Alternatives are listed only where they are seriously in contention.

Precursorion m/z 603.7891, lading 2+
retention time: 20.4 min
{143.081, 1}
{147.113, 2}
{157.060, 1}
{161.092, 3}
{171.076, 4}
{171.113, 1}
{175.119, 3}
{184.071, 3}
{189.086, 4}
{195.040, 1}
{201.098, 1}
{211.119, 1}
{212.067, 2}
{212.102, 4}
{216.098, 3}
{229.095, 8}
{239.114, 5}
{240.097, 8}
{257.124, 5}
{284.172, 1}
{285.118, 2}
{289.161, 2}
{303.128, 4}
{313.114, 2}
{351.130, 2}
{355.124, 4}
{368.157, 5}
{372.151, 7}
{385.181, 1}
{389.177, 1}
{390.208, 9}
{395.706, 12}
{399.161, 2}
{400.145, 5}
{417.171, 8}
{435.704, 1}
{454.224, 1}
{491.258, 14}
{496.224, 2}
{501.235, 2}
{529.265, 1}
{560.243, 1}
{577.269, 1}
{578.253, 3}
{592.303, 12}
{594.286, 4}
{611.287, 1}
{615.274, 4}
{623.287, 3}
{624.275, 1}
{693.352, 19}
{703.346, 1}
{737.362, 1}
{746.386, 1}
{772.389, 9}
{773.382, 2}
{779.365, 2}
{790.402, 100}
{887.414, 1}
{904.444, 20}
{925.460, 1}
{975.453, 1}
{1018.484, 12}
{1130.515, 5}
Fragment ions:
- 175.119: y1 +R
- 289.161: y2 +N
- 390.208: y3 +T
- 491.258: y4 +T
- 592.303: y5 +T
- 693.352: y6 +T
- 790.402: y7 +P
- 395.706: y7 2+
- 904.444: y8 +N
- 1018.484: y9 +N
- 189.086: b2 +ST
- 303.128: b3 +N
- 417.171: b4 +N
- 615.274: b6 +PT
- 772.389: y7-H2O
- 773.382: y7-NH3
- 887.414: y8-NH3
- 501.235: y9-NH3 2+
- 171.076: b2-H2O
- 285.118: b3-H2O
- 399.161: b4-H2O
- 400.145: b4-NH3
- 161.092: a2
- 389.177: a4
- 212.102: int NP
- 216.098: int TN
Interpretation: STNNPTTTTNR (0.99)
Modified residues: none; Molecular formula: C46H79N17O21; Calculated mass: 1205.5636 Da; Cleavages seen: 9 of 10; Termini: one end was not made by the enzyme; Residues whose order the peaks leave open: S1-T2

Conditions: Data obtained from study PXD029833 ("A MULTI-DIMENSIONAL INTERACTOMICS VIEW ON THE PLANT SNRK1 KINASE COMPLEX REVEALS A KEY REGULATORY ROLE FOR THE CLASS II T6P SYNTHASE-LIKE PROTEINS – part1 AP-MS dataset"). Species sampled: Arabidopsis thaliana. Proteins were cut into peptides with trypsin.